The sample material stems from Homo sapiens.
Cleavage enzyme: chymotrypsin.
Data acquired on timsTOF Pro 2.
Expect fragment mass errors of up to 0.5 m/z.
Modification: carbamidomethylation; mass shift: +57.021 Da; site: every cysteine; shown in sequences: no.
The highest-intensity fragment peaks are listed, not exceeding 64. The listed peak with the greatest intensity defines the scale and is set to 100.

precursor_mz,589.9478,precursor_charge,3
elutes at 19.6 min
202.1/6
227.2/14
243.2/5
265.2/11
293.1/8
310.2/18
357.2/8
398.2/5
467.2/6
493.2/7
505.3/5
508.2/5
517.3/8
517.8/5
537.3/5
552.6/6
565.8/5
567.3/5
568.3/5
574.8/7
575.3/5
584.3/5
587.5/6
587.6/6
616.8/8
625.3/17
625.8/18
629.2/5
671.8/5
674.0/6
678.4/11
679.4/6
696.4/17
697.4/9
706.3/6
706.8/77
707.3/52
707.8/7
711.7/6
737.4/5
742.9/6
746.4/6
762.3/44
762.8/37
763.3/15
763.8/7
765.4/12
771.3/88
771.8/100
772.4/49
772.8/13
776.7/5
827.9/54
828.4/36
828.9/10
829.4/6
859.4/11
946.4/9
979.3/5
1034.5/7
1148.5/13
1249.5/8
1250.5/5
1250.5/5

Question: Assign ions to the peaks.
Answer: 227.2 b2, 293.1 y2-NH3, 310.2 y2, 517.3 y8++, 565.8 y9-H2O++, 567.3 y4, 574.8 y9++, 625.3 y10++, 678.4 y5-H2O, 696.4 y5, 697.4 y5 iso1, 706.8 y11++, 762.3 y12-H2O++, 771.3 y12++, 827.9 y13++, 859.4 y6, 946.4 y7, 1148.5 y9, 1249.5 y10, 1250.5 y10 iso1

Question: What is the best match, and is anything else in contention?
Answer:
1. LLEYTDSSYEEKKY - 0.99

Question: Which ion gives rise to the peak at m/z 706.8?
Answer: Ion y11++ is the peak at m/z 706.8: the last 11 residues (YTDSSYEEKKY), charge 2+.